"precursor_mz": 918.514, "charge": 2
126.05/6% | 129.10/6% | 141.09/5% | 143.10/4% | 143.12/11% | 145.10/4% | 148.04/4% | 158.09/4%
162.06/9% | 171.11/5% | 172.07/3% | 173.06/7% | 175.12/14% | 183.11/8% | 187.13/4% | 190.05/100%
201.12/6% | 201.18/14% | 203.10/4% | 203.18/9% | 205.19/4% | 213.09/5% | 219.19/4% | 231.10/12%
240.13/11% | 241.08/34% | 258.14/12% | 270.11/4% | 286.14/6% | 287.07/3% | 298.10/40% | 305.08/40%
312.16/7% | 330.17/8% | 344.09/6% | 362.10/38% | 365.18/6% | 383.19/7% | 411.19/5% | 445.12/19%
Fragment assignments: {"internal GI-CO": 143.12, "y1-NH3": 158.09, "a1": 162.06, "internal GI": 171.11, "internal DG": 173.06, "y1": 175.12, "internal VT-H2O": 183.11, "b1": 190.05, "internal VT": 201.12, "internal TE-CO": 203.10, "internal TE-H2O": 213.09, "internal TE": 231.10, "b2-CH4SO": 241.08, "internal DGI": 286.14, "b2-H2O": 287.07, "b3-CH4SO": 298.10, "b2": 305.08, "internal VTE-H2O": 312.16, "internal VTE": 330.17, "b3-H2O": 344.09, "b3": 362.10, "b4-CH4SO": 411.19}
Matches:
1. [Acetyl]-M[Oxidation]DGIVTEVAVGVK[iTRAQ8plex]R, probability 0.90
Matched intensity: 74%
Backbone bonds with an ion: 4 of 13
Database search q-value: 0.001
Residues the ladder does not order: I4-K13

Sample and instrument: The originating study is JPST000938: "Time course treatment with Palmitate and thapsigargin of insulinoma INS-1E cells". Sample organism: Rattus rattus. Digestion protease: trypsin. Fragment spectra were generated by HCD and measured on LTQ Orbitrap Velos.